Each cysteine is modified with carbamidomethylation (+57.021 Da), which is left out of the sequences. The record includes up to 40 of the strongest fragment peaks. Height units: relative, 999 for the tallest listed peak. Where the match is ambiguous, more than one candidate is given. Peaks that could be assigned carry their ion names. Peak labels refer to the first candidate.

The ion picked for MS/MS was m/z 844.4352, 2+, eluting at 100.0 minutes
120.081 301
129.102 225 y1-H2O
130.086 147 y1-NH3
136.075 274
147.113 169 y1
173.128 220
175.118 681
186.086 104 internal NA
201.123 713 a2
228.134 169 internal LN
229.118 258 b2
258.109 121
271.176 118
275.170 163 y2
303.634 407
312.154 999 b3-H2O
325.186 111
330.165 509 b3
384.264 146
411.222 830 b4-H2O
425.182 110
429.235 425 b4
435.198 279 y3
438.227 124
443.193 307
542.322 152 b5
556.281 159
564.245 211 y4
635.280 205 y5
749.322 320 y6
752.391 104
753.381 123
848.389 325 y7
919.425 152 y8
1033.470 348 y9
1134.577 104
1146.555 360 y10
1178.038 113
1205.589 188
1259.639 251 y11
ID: DITVILNAVNAECQK
Certainty: 0.99
Other possibilities: none close
PTMs: only the fixed ones; Calculated mass: 1686.8611 Da; Precursor mass error: -3.1 ppm; Share of listed intensity explained: 66%; Bonds covered: 13 of 14; Source protein: ATP-dependent DNA helicase DDX31 (DDX31, Q9H8H2); Species: Homo sapiens; Order not fixed by the main ion series: D1-I2

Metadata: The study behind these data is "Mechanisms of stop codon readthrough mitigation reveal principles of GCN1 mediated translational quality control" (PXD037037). The study's record names Caenorhabditis elegans and Homo sapiens. Digested with trypsin. Fragmentation: HCD; instrument: Q Exactive HF.